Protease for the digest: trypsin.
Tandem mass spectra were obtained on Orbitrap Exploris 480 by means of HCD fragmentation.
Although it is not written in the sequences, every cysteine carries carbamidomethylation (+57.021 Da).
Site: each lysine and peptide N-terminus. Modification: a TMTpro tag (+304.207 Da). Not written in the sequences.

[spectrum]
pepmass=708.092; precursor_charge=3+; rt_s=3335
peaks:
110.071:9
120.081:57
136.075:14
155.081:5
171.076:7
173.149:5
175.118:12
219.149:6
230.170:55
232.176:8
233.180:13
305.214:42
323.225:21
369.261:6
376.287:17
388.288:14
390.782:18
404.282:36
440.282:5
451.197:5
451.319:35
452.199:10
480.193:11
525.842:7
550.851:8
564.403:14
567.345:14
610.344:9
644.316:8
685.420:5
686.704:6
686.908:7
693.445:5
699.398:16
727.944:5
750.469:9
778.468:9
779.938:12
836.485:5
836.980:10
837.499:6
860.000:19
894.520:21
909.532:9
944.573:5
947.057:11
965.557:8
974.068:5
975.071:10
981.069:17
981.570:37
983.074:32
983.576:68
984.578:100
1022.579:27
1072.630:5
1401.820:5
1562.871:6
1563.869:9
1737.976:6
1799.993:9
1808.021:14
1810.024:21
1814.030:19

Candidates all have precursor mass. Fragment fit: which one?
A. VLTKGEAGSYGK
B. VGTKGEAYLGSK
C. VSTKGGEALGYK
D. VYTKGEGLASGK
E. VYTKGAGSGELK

E, that is, VYTKGAGSGELK. For the b and y ions, the match counts are 4 for A, 4 for B, 5 for C, 10 for D and 17 for E.

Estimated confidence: firm
Marked peaks: Y immonium 136.075 | whole tag 305.214 | a1 376.287 | b1 404.282 | y1 451.319 | b4++ 550.851 | y2 564.403 | b2 567.345 | b8++ 686.908 | y3 693.445 | y9++ 727.944 | y4 750.469 | y10++ 778.468 | b10++ 779.938 | b11++ 836.485 | y5 837.499 | y11++ 860.000 | y6 894.520 | y7 965.557 | y8 1022.579